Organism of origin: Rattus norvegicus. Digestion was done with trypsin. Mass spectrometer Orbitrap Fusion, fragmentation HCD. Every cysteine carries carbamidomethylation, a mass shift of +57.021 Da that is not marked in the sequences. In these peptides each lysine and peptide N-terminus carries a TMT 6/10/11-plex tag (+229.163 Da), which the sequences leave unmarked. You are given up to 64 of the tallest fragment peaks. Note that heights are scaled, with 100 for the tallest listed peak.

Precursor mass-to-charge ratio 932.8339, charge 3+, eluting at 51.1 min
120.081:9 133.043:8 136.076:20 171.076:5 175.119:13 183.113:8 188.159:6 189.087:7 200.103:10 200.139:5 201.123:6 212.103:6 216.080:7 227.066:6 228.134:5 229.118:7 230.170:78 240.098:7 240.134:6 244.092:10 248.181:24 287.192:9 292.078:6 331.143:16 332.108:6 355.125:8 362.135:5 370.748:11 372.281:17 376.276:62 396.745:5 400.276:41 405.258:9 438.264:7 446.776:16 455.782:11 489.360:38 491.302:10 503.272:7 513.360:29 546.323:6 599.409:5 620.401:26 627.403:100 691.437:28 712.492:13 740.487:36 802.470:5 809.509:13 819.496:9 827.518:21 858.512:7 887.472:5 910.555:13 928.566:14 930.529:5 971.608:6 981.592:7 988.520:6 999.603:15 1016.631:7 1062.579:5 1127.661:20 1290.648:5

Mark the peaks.
y1 (376.276), y2 (489.360), y3 (620.401), y4 (691.437), y5 (819.496), y7 (1062.579), b1 (287.192), b2 (400.276), b3 (513.360), b4 (627.403), b5 (740.487), b6 (827.518), b7 (928.566), b8 (999.603), b9 (1127.661), y5-NH3 (802.470), y6-NH3 (930.529), b6-H2O (809.509), b7-H2O (910.555), b8-H2O (981.592), a2 (372.281), a4 (599.409), a5 (712.492), a8 (971.608), int(ST-H2O) (171.076), int(LS-H2O) (183.113), int(ST) (189.087), int(AQ) (200.103), int(IN-CO) (200.139), int(LS) (201.123), int(IN) (228.134), int(VE) (229.118), int(DQ) (244.092), int(QAM) (331.143), int(SED) (332.108), immonium Y (136.076), whole tag (230.170)

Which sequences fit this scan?
GIINLSTAQVEYSEDQQAMLK - 0.99

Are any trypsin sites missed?
No missed sites.

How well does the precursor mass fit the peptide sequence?
With a calculated m/z of 932.8333, the error comes to +0.6 ppm.